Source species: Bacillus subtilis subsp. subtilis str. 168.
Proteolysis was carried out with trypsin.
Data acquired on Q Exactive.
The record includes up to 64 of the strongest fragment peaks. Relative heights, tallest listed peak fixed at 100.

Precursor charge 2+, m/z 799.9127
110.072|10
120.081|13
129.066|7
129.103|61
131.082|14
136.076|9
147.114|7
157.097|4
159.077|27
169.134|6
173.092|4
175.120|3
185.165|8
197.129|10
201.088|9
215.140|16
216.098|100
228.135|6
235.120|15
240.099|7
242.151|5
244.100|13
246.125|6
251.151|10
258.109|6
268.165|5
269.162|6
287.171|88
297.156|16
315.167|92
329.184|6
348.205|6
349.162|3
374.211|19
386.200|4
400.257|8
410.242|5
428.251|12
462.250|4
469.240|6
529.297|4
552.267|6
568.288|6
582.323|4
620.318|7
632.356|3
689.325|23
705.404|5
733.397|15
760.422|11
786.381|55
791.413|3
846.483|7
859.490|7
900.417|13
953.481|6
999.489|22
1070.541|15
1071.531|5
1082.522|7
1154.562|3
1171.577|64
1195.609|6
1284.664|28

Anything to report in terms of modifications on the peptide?
No, none to report.

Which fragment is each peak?
110.07 [immonium H], 129.07 [internal-AG], 129.10 [internal-GV-CO], 131.08 [a2+], 136.08 [immonium Y], 157.10 [internal-GV], 159.08 [b2+], 173.09 [internal-TA], 197.13 [internal-IT-H2O], 201.09 [y2-H2O+], 215.14 [internal-IT], 216.10 [b3+], 228.14 [internal-AGV], 235.12 [internal-PH], 251.15 [internal-HL], 287.17 [a4+], 297.16 [b4-H2O+], 315.17 [b4+], 348.21 [internal-PHL], 349.16 [internal-NPH], 400.26 [a5+], 410.24 [b5-H2O+], 428.25 [b5+], 462.25 [internal-NPHL], 529.30 [b6+], 552.27 [y5+], 568.29 [internal-PHLGY], 582.32 [b7-H2O+], 689.33 [y6+], 786.38 [y7+], 900.42 [y8+], 999.49 [y9+], 1070.54 [y10+], 1154.56 [y11-NH3+], 1171.58 [y11+], 1284.66 [y12+]

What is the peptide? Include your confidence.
{"SAGVITAVNPHLGYEA": 0.99}

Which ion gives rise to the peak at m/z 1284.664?
At m/z 1284.664: y12+, corresponding to the last 12 residues (ITAVNPHLGYEA), charge 1+.